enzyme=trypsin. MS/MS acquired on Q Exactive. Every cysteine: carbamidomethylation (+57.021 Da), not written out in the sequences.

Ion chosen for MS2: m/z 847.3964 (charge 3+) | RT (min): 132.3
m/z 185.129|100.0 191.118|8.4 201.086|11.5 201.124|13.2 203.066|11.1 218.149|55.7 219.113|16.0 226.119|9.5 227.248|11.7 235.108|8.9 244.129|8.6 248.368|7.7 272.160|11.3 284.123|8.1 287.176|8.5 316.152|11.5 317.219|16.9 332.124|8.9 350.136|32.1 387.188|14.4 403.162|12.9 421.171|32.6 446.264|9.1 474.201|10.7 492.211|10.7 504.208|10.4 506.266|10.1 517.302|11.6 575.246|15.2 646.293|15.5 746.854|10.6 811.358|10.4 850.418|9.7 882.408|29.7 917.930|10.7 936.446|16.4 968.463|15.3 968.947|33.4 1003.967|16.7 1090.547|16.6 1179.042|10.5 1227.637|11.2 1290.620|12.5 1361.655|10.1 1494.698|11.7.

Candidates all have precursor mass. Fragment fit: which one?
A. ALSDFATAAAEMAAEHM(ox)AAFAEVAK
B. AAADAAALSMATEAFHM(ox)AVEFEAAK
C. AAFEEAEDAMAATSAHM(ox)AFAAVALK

(A)
The counts of b and y ions that match are 16 for A, 1 for B and 0 for C.

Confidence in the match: 0.99
Assigned peaks: 185.129 b2; 191.118 int. FA-CO; 201.086 int. AE; 201.124 y2-NH3; 203.066 int. SD; 218.149 y2; 219.113 int. FA; 226.119 int. ATA-H2O; 244.129 int. ATA; 272.160 b3; 316.152 int. LSD; 317.219 y3; 332.124 int. SDF-H2O; 350.136 int. SDF; 387.188 b4; 421.171 int. SDFA; 446.264 y4; 517.302 y5; 746.854 y14++; 811.358 y15++; 882.408 y17++; 917.930 y18++; 936.446 y9-NH3; 968.463 y19++; 1003.967 y20++; 1090.547 y10; 1290.620 y12; 1361.655 y13